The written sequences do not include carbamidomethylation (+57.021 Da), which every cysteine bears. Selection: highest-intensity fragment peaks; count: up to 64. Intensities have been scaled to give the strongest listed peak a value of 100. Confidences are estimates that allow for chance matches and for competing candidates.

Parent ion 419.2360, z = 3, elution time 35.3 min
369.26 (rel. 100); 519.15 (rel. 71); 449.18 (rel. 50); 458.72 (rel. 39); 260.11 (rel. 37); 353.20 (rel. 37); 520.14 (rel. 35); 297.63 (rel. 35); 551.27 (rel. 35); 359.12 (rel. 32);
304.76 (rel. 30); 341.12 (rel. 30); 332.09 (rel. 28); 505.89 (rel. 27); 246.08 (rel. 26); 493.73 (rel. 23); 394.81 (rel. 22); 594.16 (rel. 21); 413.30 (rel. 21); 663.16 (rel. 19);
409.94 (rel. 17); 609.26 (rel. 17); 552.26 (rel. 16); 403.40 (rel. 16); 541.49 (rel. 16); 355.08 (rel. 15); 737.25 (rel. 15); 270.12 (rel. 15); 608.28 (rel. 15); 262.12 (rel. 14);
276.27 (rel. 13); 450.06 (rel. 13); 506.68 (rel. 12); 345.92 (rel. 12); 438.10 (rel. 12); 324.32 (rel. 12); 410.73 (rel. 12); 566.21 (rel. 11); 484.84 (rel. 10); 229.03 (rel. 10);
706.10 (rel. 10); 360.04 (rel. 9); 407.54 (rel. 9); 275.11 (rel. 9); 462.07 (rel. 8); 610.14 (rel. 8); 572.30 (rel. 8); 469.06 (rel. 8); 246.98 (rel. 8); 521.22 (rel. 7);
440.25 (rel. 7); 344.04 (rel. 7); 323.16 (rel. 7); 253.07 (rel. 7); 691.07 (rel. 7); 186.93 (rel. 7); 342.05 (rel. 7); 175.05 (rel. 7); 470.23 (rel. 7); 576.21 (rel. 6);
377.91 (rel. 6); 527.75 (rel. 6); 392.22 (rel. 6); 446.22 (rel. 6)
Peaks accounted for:
175.05: y1 +R
246.08: y2 +A
359.12: y3 +L
519.15: y4 +C
260.11: y4²⁺
353.20: y6²⁺ +GE
409.94: y7²⁺ +L
493.73: y9²⁺ +PA
270.12: b2 +LR
438.10: b4 +PA
551.27: b5 +L
276.27: b5²⁺
608.28: b6 +G
304.76: b6²⁺
737.25: b7 +E
369.26: b7²⁺
449.18: b8²⁺ +C
505.89: b9²⁺ +L
541.49: b10²⁺ +A
229.03: y2-NH3
341.12: y3-H2O
344.04: y6-H2O²⁺
253.07: b2-NH3
440.25: b8-H2O²⁺
413.30: p-H2O³⁺
360.04: y3 isotope
552.26: b5 isotope
Rank 1: LRPALGECLAR 0.99
Mods: only the fixed ones; Calculated monoisotopic mass: 1254.6867 Da; Mass error: -0.4 ppm; Intensity explained: 59%; Bonds covered: 8 of 10; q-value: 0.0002; Measured neutral mass: 1254.686 Da

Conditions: The enzyme used for digestion was trypsin. Fragmentation mode: CID. Expect fragment mass errors of up to 0.5 m/z.